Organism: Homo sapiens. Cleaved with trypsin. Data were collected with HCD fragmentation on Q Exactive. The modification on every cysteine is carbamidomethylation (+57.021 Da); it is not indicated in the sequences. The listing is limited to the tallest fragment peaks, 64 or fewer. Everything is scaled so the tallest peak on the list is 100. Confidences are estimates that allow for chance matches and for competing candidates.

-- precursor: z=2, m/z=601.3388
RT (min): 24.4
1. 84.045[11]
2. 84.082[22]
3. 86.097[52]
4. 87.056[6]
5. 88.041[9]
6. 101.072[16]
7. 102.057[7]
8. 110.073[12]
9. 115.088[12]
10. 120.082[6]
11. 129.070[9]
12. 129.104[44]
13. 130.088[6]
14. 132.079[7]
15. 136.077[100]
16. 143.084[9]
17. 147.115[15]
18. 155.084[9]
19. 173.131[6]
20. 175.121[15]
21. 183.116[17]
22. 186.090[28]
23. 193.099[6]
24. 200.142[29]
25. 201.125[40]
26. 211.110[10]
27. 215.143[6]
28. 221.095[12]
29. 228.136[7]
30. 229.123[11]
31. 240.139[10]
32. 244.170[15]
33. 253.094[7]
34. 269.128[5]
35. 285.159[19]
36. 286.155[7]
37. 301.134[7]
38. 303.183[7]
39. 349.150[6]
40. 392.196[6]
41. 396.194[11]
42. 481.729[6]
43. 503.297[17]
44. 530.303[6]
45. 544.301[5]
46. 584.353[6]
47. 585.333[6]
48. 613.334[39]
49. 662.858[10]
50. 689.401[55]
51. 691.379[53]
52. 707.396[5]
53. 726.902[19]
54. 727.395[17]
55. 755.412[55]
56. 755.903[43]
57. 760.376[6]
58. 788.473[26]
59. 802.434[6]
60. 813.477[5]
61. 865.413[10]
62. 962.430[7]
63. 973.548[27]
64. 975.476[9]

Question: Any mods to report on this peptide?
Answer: None.

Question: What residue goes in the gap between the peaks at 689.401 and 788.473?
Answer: The gap comes to 99.072. The residue that fits is valine (V), residue mass 99.068.

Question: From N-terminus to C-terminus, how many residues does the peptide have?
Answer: 11 residues.

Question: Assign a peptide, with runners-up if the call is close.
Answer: EVGQVSVSLQR, 99%

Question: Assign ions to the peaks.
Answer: 84.05 immonium E-H2O, 86.10 immonium L/I, 101.07 immonium Q, 102.06 a1, 175.12 y1, 201.13 a2, 211.11 b2-H2O, 229.12 b2, 285.16 VGQ internal, 286.16 y2-NH3, 303.18 y2, 396.19 b4-H2O, 503.30 y4, 584.35 y5-H2O, 585.33 y5-NH3, 689.40 y6, 788.47 y7, 973.55 y9